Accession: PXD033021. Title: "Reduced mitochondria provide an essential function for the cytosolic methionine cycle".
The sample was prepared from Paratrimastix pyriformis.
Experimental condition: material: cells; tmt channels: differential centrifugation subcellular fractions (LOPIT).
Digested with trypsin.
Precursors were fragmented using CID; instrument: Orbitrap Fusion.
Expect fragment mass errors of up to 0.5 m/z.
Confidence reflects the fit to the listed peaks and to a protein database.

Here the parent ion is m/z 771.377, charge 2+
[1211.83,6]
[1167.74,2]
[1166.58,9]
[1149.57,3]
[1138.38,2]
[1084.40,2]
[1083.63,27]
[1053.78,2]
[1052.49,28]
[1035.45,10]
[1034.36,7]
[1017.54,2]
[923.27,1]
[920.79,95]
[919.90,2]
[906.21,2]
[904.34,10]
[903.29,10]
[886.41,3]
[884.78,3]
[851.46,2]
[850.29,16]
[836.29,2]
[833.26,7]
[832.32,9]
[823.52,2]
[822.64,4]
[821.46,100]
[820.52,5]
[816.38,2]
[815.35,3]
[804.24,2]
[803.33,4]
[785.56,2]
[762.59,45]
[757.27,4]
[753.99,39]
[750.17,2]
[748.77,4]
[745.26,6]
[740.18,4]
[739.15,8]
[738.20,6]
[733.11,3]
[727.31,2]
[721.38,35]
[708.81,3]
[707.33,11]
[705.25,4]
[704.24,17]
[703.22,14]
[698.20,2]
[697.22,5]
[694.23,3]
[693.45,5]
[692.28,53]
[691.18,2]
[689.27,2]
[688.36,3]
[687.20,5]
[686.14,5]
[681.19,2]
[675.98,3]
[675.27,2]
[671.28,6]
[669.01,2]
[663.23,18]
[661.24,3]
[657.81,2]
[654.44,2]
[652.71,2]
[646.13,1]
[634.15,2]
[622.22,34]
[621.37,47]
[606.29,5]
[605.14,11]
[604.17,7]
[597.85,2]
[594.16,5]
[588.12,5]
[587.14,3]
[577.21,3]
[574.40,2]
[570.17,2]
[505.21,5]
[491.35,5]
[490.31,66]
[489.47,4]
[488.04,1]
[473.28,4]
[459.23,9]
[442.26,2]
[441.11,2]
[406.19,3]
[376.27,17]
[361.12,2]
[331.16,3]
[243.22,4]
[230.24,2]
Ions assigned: y1 376.27, y2 490.31, y3 621.37, y4 692.28, y5 821.46, y7 1083.63, y9++ 663.23, b3 331.16, b4 459.23, b6 721.38, b7 850.29, b9 1052.49, b10 1166.58, y2-NH3 473.28, b5-H2O 604.17, b6-H2O 703.22, b6-NH3 704.24, b7-H2O 832.32, b8-H2O 903.29, b9-H2O 1034.36, b9-NH3 1035.45, precursor-H2O++ 762.59, y2 isotope 491.35, y4 isotope 693.45, b6-NH3 isotope 705.25, y5 isotope 822.64, b7 isotope 851.46, b10 isotope 1167.74
Sequence: SENQYVEAMNK[TMT6plex]
Confidence: very high
Competing matches: none in contention
Mods: a TMT 6/10/11-plex tag on K11; Chemical formula: C62[13C]4H105N16[15N]O23S; Calculated monoisotopic mass: 1540.7394 Da; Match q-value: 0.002; Protein match: PUB domain-containing protein (PAPYR_6778, A0ABQ8UED5); Protein positions: 12-22; Organism: Paratrimastix pyriformis; Measured neutral mass: 1540.739 Da; Order not shown by the fragments: S1-E2, Y5-V6